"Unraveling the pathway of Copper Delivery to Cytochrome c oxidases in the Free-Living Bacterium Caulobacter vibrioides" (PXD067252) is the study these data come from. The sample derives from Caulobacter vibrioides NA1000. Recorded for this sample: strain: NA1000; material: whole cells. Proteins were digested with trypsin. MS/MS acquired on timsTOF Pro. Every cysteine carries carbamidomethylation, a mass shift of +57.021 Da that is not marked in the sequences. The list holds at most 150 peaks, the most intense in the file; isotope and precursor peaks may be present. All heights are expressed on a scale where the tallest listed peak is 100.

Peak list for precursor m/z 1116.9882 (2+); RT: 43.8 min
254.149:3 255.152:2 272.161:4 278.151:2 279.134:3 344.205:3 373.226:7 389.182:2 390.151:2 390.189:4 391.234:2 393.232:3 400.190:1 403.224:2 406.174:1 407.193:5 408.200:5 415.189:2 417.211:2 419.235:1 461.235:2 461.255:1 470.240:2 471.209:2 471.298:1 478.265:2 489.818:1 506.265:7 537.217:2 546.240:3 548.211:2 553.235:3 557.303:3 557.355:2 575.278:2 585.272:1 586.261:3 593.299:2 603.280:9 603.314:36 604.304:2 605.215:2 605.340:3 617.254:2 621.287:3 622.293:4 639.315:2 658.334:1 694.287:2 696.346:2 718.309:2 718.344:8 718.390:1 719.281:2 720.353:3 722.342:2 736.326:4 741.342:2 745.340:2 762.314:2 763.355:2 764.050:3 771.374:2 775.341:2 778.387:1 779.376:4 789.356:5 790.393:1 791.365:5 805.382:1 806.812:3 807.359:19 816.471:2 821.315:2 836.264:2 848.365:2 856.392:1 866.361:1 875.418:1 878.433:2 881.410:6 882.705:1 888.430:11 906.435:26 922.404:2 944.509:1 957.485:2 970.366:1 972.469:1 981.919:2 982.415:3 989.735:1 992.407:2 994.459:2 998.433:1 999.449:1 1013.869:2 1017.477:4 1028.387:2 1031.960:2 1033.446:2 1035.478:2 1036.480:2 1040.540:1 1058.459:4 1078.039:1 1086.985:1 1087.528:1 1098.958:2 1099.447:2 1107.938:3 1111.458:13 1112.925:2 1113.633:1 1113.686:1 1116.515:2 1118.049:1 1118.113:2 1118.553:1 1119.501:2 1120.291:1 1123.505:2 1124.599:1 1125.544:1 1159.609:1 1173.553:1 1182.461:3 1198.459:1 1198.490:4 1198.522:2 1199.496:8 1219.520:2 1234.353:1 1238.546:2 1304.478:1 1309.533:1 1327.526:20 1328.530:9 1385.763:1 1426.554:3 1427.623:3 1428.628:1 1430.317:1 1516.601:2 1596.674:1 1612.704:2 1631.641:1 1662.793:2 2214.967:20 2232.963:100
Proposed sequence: GLTFSDWVESDDYDPVEMK
Confidence: 99%
Other candidates: none
Modified residues: none
Elemental formula: C99H141N21O36S
Calculated monoisotopic mass: 2231.9569 Da
Mass error: +2.2 ppm
Matched intensity: 55%
Cleavages seen: 13 of 18
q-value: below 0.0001
Organism: Caulobacter vibrioides
Observed mass: 2231.962 Da
Stretches of unproven order: G1-T3, P15-V16, M18-K19
Assigned peaks:
| m/z | ion |
|---|---|
| 254.15 | b3-H2O |
| 272.16 | b3 |
| 278.15 | y2 |
| 389.18 | y3-H2O |
| 391.23 | a4 |
| 407.19 | y3 |
| 419.24 | b4 |
| 478.27 | a5 |
| 506.27 | b5 |
| 603.28 | b6-H2O |
| 603.31 | y5 |
| 621.29 | b6 |
| 718.34 | y6 |
| 779.38 | a7 |
| 789.36 | b7-H2O |
| 807.36 | b7 |
| 878.43 | a8 |
| 881.41 | y7 |
| 888.43 | b8-H2O |
| 906.44 | b8 |
| 1017.48 | b9-H2O |
| 1035.48 | b9 |
| 1036.48 | b9 iso1 |
| 1111.46 | y9 |
| 1198.49 | y10 |
| 1219.52 | b11-H2O |
| 1309.53 | y11-H2O |
| 1327.53 | y11 |
| 1328.53 | y11 iso1 |
| 1612.70 | y13 |
| 2232.96 | precursor |